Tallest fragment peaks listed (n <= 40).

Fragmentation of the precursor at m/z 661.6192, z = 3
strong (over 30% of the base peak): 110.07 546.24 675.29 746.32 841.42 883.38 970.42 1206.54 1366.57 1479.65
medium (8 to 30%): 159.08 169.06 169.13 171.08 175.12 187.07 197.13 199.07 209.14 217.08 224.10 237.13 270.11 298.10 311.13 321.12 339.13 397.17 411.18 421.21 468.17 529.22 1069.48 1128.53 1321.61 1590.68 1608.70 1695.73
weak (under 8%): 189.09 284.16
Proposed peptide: EGTSELC[Carbamidomethyl]HVSHAEPC[Carbamidomethyl]NR, probability 99%
Elemental formula: C78H123N27O30S2
Theoretical neutral mass: 1981.8371 Da
Precursor mass error: -0.6 ppm
Cleavages seen: 13 of 16
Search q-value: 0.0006
Measured neutral mass: 1981.836 Da
Explained peaks:
immonium H 110.07
a2+ 159.08
b2-H2O+ 169.06
internal-TS-H2O 171.08
y1+ 175.12
b2+ 187.07
internal-TS 189.09
internal-SE-H2O 199.07
internal-HV-CO 209.14
internal-SE 217.08
internal-HV 237.13
b3-H2O+ 270.11
internal-C[Carbamidomethyl]H 298.10
internal-C[Carbamidomethyl]HV 397.17
internal-LC[Carbamidomethyl]H 411.18
y4-NH3+ 529.22
y4+ 546.24
y5+ 675.29
y6+ 746.32
y7+ 883.38
y8+ 970.42
y9+ 1069.48
y10+ 1206.54
y11+ 1366.57
y12+ 1479.65
y13-H2O+ 1590.68
y13+ 1608.70
y14+ 1695.73

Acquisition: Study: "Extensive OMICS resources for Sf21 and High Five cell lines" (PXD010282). The study's record names Spodoptera frugiperda and Trichoplusia ni. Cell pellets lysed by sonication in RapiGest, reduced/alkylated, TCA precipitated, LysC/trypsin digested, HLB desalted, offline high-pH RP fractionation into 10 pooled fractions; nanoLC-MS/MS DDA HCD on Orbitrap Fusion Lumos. Sample details: strain: Sf21; material: cells; extract: tryptic peptides, high pH reversed-phase prefractionated; method: MaxQuant Andromeda peak list, HCD FTMS. The proteins had been digested by trypsin. Note that fragments of known charge are reported as if singly charged.